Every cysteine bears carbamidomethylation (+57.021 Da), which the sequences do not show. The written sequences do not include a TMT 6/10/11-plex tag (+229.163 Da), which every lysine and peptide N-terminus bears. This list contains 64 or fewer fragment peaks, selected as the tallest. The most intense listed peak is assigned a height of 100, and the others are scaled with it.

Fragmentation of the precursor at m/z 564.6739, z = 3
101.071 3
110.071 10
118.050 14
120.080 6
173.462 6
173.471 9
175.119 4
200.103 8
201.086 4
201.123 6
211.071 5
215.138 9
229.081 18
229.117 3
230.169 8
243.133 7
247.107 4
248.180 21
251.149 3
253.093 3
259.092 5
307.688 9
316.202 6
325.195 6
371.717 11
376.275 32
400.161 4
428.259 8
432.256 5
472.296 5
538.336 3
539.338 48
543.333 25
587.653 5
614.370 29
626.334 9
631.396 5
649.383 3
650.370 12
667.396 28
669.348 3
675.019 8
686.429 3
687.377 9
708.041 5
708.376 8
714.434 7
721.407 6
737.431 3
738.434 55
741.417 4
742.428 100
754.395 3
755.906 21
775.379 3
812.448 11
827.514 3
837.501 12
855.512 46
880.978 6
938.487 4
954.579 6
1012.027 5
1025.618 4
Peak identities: y1 +K at 376.275, y2 +Y at 539.338, y3 +Q at 667.396, y4 +A at 738.434, y5 +V at 837.501, b2 +EL at 472.296, b3 +A at 543.333, b4 +A at 614.370, b5 +Q at 742.428, b6 +L at 855.512, b7 +V at 954.579, b8 +A at 1025.618, y3-H2O at 649.383, y3-NH3 at 650.370, y4-NH3 at 721.407, a5 at 714.434, a6 at 827.514, internal AQ at 200.103, imm Q at 101.071, cleaved tag at 230.169
Possible sequences:
- ELAAQLVAQYK - secure, 99%
Modified residues: only the fixed ones
Elemental formula: C72[13C]8H132N16[15N]2O21
Calculated monoisotopic mass: 1691.0024 Da
Matched intensity: 59%
Backbone bonds with an ion: 9 of 10
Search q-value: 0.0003
Neutral mass: 1691.000 Da

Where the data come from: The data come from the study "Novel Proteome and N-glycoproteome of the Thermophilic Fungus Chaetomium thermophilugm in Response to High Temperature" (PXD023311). The analysed material came from Thermochaetoides thermophila. Conditions of this sample: strain: CGMCC 3.17990; material: mycelium; medium: CCM medium; time: 3 days growth; temperature: 30, 50 and 55 °C mixed in one TMT set; fraction: 1. Digest: trypsin. Data were collected with HCD fragmentation on Q Exactive Plus.